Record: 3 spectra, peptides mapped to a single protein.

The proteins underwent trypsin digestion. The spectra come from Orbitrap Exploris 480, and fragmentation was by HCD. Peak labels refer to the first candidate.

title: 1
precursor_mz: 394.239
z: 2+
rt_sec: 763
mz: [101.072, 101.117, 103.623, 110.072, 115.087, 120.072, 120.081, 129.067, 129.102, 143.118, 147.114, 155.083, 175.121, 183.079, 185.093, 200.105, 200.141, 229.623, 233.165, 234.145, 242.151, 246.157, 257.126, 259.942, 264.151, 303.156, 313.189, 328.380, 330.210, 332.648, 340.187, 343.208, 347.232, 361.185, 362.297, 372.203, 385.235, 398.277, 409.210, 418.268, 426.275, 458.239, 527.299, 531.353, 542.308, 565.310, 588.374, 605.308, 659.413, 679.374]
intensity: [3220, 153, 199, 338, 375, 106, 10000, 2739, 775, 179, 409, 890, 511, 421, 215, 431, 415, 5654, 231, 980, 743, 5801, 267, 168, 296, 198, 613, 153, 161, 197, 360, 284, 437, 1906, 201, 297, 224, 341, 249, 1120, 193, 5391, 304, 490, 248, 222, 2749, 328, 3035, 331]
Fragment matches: 101.072 [a2+], 129.067 [b2+], 129.102 [y1-H2O+], 147.114 [y1+], 200.105 [b3+], 234.145 [y2+], 242.151 [int(AGL)], 257.126 [b4+], 313.189 [int(AAGL)], 330.210 [y7++], 347.232 [y3+], 385.235 [prec-H2O++], 418.268 [y4+], 531.353 [y5+], 588.374 [y6+], 659.413 [y7+]
Likeliest peptide: GAAGLALSK [99%]

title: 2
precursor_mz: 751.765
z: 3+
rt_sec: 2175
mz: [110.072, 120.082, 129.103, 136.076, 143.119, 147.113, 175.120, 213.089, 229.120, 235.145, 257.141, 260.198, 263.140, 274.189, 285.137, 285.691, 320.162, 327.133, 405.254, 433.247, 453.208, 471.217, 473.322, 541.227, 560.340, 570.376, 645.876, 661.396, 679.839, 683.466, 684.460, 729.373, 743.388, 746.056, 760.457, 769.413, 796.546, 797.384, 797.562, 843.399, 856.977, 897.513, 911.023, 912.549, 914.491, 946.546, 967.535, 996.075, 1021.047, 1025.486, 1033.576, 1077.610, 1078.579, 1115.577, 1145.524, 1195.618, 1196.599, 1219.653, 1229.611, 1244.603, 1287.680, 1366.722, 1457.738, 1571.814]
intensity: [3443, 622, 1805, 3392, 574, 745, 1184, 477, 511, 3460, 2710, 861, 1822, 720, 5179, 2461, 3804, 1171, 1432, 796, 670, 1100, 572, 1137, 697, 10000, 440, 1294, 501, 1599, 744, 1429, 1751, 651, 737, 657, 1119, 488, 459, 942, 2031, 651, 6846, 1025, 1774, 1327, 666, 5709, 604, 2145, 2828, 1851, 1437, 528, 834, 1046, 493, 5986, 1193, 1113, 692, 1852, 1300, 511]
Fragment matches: 136.076 [immonium Y], 175.120 [y1+], 229.120 [int(LD)], 235.145 [a2+], 263.140 [b2+], 285.691 [y5++], 320.162 [b3+], 405.254 [a4+], 433.247 [b4+], 473.322 [y4+], 570.376 [y5+], 683.466 [y6+], 729.373 [b13++], 796.546 [y7+], 911.023 [y16++], 996.075 [y18++], 1077.610 [y19++], 1457.738 [b13+]
Likeliest peptide: VYGLPLRDEGELDLLPGLKR [99%]
Looks chimeric with: HFWSWVTGSGVLK (2+, m/z 752.40): 147.113 [y1+], 260.198 [y2+], 285.137 [b2+], 471.217 [b3+], 560.340 [y6+], 661.396 [y7+], 760.457 [y8+], 843.399 [b6+], 946.546 [y9+], 1033.576 [y10+], 1145.524 [b10+], 1219.653 [y11+], 1366.722 [y12+]

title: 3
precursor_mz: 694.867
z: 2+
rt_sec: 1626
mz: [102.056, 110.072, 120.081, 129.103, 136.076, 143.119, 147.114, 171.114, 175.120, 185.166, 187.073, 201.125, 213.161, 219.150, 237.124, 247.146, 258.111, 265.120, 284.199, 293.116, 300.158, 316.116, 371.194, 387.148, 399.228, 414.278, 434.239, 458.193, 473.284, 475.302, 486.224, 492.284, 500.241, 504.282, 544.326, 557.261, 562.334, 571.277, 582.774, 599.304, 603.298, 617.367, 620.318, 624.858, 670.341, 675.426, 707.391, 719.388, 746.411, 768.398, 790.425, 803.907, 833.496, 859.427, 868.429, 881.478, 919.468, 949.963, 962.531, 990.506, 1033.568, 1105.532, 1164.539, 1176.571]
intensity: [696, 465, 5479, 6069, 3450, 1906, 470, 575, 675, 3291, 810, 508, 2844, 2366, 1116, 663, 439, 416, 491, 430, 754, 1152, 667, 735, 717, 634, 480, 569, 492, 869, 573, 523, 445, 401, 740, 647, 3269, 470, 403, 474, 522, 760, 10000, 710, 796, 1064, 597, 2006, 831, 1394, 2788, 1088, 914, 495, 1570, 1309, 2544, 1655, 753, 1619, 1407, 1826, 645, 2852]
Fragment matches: 102.056 [immonium E], 120.081 [immonium F], 143.119 [int(AV-CO)], 171.114 [int(AV)], 175.120 [y1+], 185.166 [a2+], 187.073 [int(AD)], 213.161 [b2+], 258.111 [int(ADA)], 284.199 [b3+], 300.158 [int(LAD)], 316.116 [int(DAE)], 371.194 [int(LADA)], 399.228 [b4+], 599.304 [b6+], 620.318 [y6+], 670.341 [b7+], 719.388 [y7+], 790.425 [y8+], 919.468 [y9+], 990.506 [y10+], 1105.532 [y11+], 1176.571 [y12+]
Likeliest peptide: VLADAEAVPGFSGR [99%]

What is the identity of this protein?
Riboflavin biosynthesis protein RibD (ribD, A0A4P6I4N3, Solidesulfovibrio carbinolicus).

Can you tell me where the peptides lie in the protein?
GAAGLALSK (262-270), VYGLPLRDEGELDLLPGLKR (275-294), VLADAEAVPGFSGR (333-346).

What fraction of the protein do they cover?
That is 43 of 384 residues, so 11%.